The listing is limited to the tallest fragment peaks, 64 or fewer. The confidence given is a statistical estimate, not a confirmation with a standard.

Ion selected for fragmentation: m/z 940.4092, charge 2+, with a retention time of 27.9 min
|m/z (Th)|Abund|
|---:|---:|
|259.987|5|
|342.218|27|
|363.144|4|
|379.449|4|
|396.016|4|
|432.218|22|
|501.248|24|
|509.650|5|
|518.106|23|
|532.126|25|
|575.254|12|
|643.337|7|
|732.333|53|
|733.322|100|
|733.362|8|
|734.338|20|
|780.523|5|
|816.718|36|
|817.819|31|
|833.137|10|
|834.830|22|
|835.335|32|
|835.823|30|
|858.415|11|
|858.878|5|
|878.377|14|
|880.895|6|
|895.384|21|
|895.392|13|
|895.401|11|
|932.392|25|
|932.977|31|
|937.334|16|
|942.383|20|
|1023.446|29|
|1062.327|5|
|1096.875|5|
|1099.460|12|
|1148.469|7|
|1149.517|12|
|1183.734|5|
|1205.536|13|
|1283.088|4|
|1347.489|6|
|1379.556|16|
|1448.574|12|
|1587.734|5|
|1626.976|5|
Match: VIQC[+57.0215]Y[+79.9663]IQYGNEEQR
Probability correct: 0.90
Precursor error: +3.6 ppm; Share of listed intensity explained: 26%; Precursor neutral mass: 1878.804 Da
Annotation:
y3+: 432.218
y6+: 732.333
y7+: 895.392
y8+: 1023.446
y10+: 1379.556
b4+: 501.248
b8+: 1148.469
b11+: 1448.574
y7-NH3+: 878.377
int QC[+57.0215]Y[+79.9663]: 532.126

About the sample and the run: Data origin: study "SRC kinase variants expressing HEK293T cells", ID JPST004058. Biological source: Homo sapiens. The sample: strain: HEK293T; material: cell lysate; extract: TiO2 phosphopeptide enrichment. Digestion enzyme: trypsin.